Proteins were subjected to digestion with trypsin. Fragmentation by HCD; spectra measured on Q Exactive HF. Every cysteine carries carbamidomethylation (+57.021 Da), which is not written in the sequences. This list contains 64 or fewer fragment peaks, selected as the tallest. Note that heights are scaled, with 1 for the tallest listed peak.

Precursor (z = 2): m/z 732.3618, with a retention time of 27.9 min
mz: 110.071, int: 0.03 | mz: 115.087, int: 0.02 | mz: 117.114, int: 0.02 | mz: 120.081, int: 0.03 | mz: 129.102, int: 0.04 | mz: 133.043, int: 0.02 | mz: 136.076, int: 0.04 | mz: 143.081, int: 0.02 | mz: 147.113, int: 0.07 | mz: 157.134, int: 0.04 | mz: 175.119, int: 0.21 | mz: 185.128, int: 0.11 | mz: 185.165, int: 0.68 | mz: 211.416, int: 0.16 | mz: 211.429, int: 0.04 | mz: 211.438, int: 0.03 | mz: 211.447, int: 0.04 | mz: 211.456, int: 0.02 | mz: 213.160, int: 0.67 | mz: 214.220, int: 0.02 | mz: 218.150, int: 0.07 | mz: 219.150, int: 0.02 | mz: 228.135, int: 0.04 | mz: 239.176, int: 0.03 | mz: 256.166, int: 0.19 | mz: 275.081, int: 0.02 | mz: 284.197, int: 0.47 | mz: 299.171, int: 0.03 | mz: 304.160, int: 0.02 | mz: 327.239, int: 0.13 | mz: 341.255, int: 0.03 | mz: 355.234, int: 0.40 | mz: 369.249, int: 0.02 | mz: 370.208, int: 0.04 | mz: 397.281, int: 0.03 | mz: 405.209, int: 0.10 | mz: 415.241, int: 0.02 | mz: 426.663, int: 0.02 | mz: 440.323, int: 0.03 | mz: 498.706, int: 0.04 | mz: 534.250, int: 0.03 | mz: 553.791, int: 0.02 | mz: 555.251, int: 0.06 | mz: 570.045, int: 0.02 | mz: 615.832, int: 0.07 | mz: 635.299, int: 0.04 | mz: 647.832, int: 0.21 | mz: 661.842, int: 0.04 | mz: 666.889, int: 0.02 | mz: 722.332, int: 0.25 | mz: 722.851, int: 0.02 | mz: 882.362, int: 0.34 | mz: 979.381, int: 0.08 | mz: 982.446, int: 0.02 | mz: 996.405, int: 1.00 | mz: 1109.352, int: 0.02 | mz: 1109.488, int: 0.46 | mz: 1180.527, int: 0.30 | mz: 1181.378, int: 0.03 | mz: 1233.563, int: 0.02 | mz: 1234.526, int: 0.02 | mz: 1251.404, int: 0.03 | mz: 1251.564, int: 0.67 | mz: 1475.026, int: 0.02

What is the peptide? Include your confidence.
  VIAAINCSTETER: confident

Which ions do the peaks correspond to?
m/z 115.087: internal AA-CO
m/z 133.043: imm. C(cam)
m/z 143.081: internal AA
m/z 157.134: internal IA-CO
m/z 175.119: y1
m/z 185.128: internal IA
m/z 185.165: a2
m/z 213.160: b2
m/z 228.135: internal IN
m/z 256.166: internal IAA
m/z 275.081: internal NC
m/z 284.197: b3
m/z 299.171: internal AIN
m/z 304.160: y2
m/z 327.239: a4
m/z 355.234: b4
m/z 369.249: internal IAAI
m/z 370.208: internal AAIN
m/z 405.209: y3
m/z 498.706: y8²⁺
m/z 534.250: y4
m/z 555.251: y9²⁺
m/z 635.299: y5
m/z 722.332: y6
m/z 882.362: y7
m/z 979.381: y8-NH3
m/z 996.405: y8
m/z 1109.488: y9
m/z 1180.527: y10
m/z 1233.563: y11-H2O
m/z 1251.564: y11

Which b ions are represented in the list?
b2, b3 and b4.

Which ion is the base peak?
m/z 996.405, ion y8, the last 8 residues (NCSTETER), charge 1+.

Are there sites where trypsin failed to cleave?
No missed sites.

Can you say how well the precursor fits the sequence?
m/z (calc) = 732.3616; error = +0.3 ppm.